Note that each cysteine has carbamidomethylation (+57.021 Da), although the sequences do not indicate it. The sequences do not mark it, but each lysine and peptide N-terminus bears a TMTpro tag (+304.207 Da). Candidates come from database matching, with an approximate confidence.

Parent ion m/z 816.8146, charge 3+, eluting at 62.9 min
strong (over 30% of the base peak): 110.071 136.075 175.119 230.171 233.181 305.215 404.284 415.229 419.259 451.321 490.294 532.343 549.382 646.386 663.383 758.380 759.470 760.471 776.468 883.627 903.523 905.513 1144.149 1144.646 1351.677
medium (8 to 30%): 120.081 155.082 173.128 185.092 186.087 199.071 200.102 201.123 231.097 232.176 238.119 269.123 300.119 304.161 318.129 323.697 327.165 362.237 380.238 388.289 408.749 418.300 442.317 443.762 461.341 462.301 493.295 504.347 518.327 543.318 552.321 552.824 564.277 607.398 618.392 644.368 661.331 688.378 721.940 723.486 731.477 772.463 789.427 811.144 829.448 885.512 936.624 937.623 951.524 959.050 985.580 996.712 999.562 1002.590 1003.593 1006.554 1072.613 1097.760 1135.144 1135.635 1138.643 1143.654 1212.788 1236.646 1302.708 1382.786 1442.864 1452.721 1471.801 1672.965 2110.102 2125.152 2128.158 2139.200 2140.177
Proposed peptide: NLMIETTEDTIKK (confidence 99%)
Modified residues: only the fixed ones
Chemical formula: C89[13C]21H189N19[15N]6O33S
Calculated mass: 2447.4127 Da
Error: +3.8 ppm
Backbone bonds with an ion: 11 of 12
Source protein: RNA-binding protein 47 (RBM47, A0AV96)
Precursor neutral mass: 2447.422 Da
Ion assignments: 305.215 whole tag | 419.259 b1 | 442.317 y2^2 | 451.321 y1 | 504.347 a2 | 532.343 b2 | 549.382 y4^2 | 663.383 b3 | 721.940 y7^2 | 772.463 y8^2 | 776.468 b4 | 811.144 parent-NH3^3 | 883.627 y2 | 905.513 b5 | 959.050 y11^2 | 996.712 y3 | 999.562 b12^2 | 1006.554 b6 | 1097.760 y4 | 1212.788 y5 | 1236.646 b8 | 1351.677 b9 | 1442.864 y7 | 1452.721 b10 | 1672.965 y9

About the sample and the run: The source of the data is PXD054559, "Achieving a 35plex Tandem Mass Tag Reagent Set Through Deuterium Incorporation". The specimen is from Homo sapiens. Sample conditions: material: cells. The digesting enzyme was trypsin. Fragmentation: HCD.